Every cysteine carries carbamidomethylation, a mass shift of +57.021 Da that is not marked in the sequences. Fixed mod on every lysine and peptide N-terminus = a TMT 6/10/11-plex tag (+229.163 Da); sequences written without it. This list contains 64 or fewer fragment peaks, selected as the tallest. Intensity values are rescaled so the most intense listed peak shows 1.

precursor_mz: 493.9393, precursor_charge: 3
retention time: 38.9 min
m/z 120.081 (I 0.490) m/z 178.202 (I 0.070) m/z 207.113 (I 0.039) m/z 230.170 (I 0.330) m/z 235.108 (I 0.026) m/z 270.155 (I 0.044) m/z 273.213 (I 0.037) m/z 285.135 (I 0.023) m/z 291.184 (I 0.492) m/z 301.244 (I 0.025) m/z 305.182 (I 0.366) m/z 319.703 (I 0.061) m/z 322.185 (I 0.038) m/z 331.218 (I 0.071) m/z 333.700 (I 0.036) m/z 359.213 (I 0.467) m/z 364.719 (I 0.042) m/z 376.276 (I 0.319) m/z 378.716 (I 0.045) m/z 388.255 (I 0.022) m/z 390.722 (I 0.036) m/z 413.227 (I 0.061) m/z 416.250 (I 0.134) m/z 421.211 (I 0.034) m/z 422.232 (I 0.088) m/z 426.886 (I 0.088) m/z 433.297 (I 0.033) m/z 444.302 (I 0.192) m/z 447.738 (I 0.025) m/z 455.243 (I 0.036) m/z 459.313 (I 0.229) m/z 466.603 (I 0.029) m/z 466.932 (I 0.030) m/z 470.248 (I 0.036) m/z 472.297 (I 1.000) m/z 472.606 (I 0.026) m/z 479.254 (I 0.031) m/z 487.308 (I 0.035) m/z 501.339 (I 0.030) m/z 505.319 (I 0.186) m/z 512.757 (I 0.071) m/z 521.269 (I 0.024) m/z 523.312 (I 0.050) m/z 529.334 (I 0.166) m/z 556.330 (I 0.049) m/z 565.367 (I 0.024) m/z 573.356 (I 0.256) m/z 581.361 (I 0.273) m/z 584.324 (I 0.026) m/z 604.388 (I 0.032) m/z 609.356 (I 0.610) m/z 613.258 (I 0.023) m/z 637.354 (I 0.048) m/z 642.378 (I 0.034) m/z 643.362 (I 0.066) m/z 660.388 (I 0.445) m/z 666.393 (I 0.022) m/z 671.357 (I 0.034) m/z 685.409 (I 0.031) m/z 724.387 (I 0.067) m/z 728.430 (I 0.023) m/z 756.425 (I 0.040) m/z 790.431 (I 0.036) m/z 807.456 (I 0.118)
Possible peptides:
1) ELHFSNM[Oxidation]K	almost certain, 99%
Modifications: oxidation on M7
Monoisotopic mass: 1478.7957 Da
Error: +0.2 ppm
Explained intensity: 72%
Backbone bonds with an ion: 7 of 7
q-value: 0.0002
Source protein: Pleckstrin homology-like domain family A member 1 (Phlda1, Q62392)
Order not fixed by the main ion series: none
Ions assigned:
b2+	472.297
b3+	609.356
immonium F	120.081
b1+	359.213
y4-CH4SO+	660.388
b3++	305.182
whole tag	230.170
y1+	376.276
a3+	581.361
y3-CH4SO+	573.356
y2-CH4SO+	459.313
a2+	444.302
y5-CH4SO+	807.456
b5++	422.232
a1+	331.218
y4+	724.387
b5-H2O++	413.227
y2+	523.312
y3+	637.354
b4++	378.716
b4+	756.425
int FS-CO	207.113
b6-H2O++	470.248
b6++	479.254
int FS	235.108
precursor-CH4SO+++	472.606
int HF	285.135
a4+	728.430

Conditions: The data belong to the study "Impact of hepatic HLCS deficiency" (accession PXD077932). The sample was obtained from Mus musculus. Sample details: run type: fraction series; material: liver; genotype: Hlcs floxed; time: 24 h fasted; tmt mix: eGFP-injected control and iCre-injected Hlcs liver knockout; fraction: 5. The digestion used trypsin. MS2 spectra: HCD, acquired on Orbitrap Fusion Lumos.